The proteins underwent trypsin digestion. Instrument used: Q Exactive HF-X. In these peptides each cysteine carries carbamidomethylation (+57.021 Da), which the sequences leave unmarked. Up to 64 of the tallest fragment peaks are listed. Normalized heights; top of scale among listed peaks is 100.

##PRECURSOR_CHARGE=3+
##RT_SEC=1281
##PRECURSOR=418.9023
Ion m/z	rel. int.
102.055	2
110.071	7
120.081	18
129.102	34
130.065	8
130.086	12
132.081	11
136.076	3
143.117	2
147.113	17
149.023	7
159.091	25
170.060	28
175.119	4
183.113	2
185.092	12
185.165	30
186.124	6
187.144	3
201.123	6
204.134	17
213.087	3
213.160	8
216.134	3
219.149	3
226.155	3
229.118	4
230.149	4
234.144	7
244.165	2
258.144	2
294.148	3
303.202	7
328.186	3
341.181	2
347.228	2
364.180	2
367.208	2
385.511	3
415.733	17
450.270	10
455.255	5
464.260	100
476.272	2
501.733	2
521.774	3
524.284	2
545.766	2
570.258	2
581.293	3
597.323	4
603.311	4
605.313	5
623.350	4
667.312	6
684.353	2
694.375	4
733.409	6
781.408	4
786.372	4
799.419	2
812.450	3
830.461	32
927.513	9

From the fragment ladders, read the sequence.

The neutral mass of the precursor (m/z 418.9023, 3+) is 1253.685 Da.

y-ion series, C-terminus onward, starting at 19.018 (water plus a proton):
y1 147.113: +128.095 = K
y2 234.144: +87.031 = S
y3 347.228: +113.084 = L/I
y4 476.272: +129.044 = E
y5 605.313: +129.041 = E
y6 733.409: +128.096 = K
y7 830.461: +97.052 = P
y8 927.513: +97.052 = P
Between the last y ion and the whole peptide (MH+): 327.18 = a gap, left open

Start at 1.007 (a proton) and follow the b series from the N-terminus:
b2 213.160: +212.153 = a gap consistent with L/I + V
b3 328.186: +115.026 = D

These steps get as far as <212.153>DPPKEELSK, leaving the gaps open. L is written for L/I.

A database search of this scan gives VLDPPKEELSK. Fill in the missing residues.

- VL: calculated 212.152, observed 212.153
Calculated mass 1253.687 Da; observed 1253.685 Da.

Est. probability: 99%
Identified fragments: 102.055: imm. E; 129.102: y1-18; 130.086: y1-17; 147.113: y1; 183.113: internal LS-18; 185.092: internal DP-28; 185.165: a2; 201.123: internal LS; 213.087: internal DP; 213.160: b2; 216.134: y2-18; 226.155: internal PK; 229.118: internal LD; 230.149: internal KE-28; 234.144: y2; 258.144: internal KE; 328.186: b3; 347.228: y3; 367.208: y6^2; 415.733: y7^2; 455.255: y8-18^2; 464.260: y8^2; 476.272: y4; 521.774: y9^2; 581.293: internal PPKEE; 597.323: internal PKEEL; 605.313: y5; 684.353: internal PKEELS; 694.375: internal PPKEEL; 733.409: y6; 812.450: y7-18; 830.461: y7; 927.513: y8